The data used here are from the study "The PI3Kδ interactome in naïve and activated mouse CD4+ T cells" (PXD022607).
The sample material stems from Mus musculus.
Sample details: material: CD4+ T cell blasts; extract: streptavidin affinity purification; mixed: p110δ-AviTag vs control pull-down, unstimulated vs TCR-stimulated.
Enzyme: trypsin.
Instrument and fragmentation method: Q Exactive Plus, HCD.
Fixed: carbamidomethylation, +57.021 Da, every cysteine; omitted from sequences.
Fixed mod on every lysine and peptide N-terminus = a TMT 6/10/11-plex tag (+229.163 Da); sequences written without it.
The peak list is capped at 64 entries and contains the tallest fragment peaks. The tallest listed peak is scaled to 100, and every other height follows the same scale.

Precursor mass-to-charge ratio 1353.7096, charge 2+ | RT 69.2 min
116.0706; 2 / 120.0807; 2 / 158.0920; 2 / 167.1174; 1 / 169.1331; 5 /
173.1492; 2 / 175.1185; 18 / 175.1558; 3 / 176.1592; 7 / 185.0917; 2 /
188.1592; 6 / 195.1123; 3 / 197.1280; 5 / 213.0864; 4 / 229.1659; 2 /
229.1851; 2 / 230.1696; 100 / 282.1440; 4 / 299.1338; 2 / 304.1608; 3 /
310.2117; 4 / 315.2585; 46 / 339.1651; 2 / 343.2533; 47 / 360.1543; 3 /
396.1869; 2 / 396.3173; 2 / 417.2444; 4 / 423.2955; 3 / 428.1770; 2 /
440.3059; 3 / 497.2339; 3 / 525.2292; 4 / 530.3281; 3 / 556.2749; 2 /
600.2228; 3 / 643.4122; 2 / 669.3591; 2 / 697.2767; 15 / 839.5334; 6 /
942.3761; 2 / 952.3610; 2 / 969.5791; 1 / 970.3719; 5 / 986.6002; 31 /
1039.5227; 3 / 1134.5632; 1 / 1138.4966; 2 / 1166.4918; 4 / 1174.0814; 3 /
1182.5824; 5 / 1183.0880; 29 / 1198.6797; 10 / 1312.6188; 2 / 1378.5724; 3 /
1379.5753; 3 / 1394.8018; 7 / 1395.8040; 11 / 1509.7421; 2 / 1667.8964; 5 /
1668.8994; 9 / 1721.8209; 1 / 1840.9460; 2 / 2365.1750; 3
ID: IPPSGGEGDGSEPVPDFPVLLLER
Probability: 99%
Mods: only the fixed ones | Formula: C119[13C]4H193N28[15N]O39 | Monoisotopic mass: 2705.4115 Da | Share of listed intensity explained: 78% | Bond coverage: 12 of 23 | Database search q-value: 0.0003 | From protein: Phosphatidylinositol 3-kinase regulatory subunit beta (Pik3r2, O08908) | Organism: Mus musculus | Observed mass: 2705.405 Da | Residues the ladder does not order: P3-D9, G10-E12, P13-V14, P15-D16, P18-V19
Fragment matches:
175.1185,y_1 +R
304.1608,y_2 +E
417.2444,y_3 +L
530.3281,y_4 +L
643.4122,y_5 +L
839.5334,y_7 +PV
986.6002,y_8 +F
1198.6797,y_10 +PD
1394.8018,y_12 +PV
1667.8964,y_15 +GSE
1182.5824,y_23^2
343.2533,b_1 +I
440.3059,b_2 +P
1039.5227,b_9
1312.6188,b_12 +GSE
158.0920,y_1-NH3
969.5791,y_8-NH3
1174.0814,y_23-NH3^2
315.2585,a_1
167.1174,int PP-CO
169.1331,int PV-CO
185.0917,int PS
195.1123,int PP
197.1280,int PV
213.0864,int PD
282.1440,int PPS
299.1338,int PSGG
310.2117,int PVL
339.1651,int PPSG
360.1543,int PDF
396.1869,int PPSGG
423.2955,int PVLL
428.1770,int PSGGE
525.2292,int PPSGGE
556.2749,int PVPDF
669.3591,int PDFPVL
120.0807,immonium F
230.1696,whole tag
1395.8040,y_12 M+1
1668.8994,y_15 M+1